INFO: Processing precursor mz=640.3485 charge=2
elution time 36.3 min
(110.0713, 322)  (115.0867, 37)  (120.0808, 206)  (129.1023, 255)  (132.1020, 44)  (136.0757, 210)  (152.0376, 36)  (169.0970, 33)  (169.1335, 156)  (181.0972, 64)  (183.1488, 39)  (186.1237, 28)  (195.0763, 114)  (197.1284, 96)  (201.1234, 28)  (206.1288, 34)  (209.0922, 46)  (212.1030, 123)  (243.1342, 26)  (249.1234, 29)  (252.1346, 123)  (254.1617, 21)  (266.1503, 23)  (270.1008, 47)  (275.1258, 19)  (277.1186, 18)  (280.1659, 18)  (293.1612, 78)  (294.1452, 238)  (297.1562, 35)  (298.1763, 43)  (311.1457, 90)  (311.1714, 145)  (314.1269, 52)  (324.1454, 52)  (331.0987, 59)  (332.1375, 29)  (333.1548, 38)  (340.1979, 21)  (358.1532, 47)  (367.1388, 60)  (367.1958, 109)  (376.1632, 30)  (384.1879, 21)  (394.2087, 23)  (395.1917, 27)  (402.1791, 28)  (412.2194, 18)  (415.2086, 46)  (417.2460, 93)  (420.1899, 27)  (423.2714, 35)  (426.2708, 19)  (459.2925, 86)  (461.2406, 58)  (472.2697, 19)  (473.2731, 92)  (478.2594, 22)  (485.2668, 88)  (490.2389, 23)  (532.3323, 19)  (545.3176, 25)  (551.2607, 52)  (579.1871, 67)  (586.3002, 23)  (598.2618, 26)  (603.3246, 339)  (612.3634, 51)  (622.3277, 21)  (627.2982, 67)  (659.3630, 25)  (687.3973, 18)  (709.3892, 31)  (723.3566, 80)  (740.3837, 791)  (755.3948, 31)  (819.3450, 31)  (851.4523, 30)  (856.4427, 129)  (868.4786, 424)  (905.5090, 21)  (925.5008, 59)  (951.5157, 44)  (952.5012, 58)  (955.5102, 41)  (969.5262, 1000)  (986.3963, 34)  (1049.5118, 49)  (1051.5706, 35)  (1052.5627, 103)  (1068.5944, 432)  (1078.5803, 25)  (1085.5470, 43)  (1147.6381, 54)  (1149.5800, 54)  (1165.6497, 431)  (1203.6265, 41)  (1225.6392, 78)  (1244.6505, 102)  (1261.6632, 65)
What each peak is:
* 132.1020 = y1
* 417.2460 = y3
* 603.3246 = y4
* 740.3837 = y5
* 868.4786 = y6
* 969.5262 = y7
* 485.2668 = y7²⁺
* 1068.5944 = y8
* 1165.6497 = y9
* 212.1030 = b2
* 311.1714 = b3
* 412.2194 = b4
* 243.1342 = y2-H2O
* 586.3002 = y4-NH3
* 723.3566 = y5-NH3
* 851.4523 = y6-NH3
* 951.5157 = y7-H2O
* 952.5012 = y7-NH3
* 1051.5706 = y8-NH3
* 1147.6381 = y9-H2O
* 195.0763 = b2-NH3
* 293.1612 = b3-H2O
* 294.1452 = b3-NH3
* 394.2087 = b4-H2O
* 395.1917 = b4-NH3
* 659.3630 = b6-H2O
* 169.1335 = internal PV-CO
* 197.1284 = internal PV
* 201.1234 = internal VT
* 280.1659 = internal PVT-H2O
* 298.1763 = internal PVT
* 324.1454 = internal HW
* 426.2708 = internal PVTK
* 110.0713 = imm H
Top hit: NPVTKHWREL
Confidence in the match: secure, 99%
Mods: none
Elemental formula: C58H90N18O15
Calculated monoisotopic mass: 1278.6833 Da
Error: -0.7 ppm
Matched intensity: 61%
Bonds covered: 8 of 9
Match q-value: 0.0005
Protein: Metastasis-associated in colon cancer protein 1 (MACC1, Q6ZN28)
Protein positions: 819-828
Taxon: Homo sapiens
Order not shown by the fragments: R8-E9

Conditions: Sample organism: Homo sapiens. Recorded for this sample: material: lung tumor tissue; clinical group: non-small cell lung carcinoma; extract: MHC class I immunoprecipitation (W6/32), eluted peptides. These peptides were analyzed without prior protease digestion. For these measurements the instrument was orbitrap.